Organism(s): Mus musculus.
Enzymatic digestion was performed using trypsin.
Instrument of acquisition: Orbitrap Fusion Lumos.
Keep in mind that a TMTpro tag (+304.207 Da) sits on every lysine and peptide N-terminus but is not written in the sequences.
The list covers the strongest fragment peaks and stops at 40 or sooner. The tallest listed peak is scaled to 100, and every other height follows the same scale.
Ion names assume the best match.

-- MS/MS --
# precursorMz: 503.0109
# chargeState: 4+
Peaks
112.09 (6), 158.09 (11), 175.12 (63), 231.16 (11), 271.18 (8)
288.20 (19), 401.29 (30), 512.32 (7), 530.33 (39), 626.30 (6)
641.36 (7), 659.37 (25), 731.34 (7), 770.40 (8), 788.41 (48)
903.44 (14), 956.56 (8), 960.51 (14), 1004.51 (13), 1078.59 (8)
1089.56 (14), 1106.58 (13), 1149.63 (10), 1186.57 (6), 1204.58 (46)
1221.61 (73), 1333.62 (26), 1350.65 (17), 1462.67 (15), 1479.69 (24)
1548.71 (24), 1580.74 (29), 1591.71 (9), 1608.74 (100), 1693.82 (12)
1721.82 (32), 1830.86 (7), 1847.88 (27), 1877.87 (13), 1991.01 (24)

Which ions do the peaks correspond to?
175.12 (y1) | 288.20 (y2) | 401.29 (y3) | 530.33 (y4) | 659.37 (y5) | 788.41 (y6) | 903.44 (y7) | 731.34 (y12(2+)) | 1548.71 (y13) | 231.16 (b1(2+)) | 1106.58 (b7) | 1221.61 (b8) | 1350.65 (b9) | 1479.69 (b10) | 1608.74 (b11) | 1721.82 (b12) | 158.09 (y1-NH3) | 271.18 (y2-NH3) | 512.32 (y4-H2O) | 641.36 (y5-H2O) | 770.40 (y6-H2O) | 960.51 (b6-NH3) | 1089.56 (b7-NH3) | 1204.58 (b8-NH3) | 1333.62 (b9-NH3) | 1462.67 (b10-NH3) | 1591.71 (b11-NH3) | 1078.59 (a7) | 1580.74 (a11) | 1693.82 (a12) | 112.09 (imm. R-NH3)

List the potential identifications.
1. RSSGREEDEEELLR | 0.99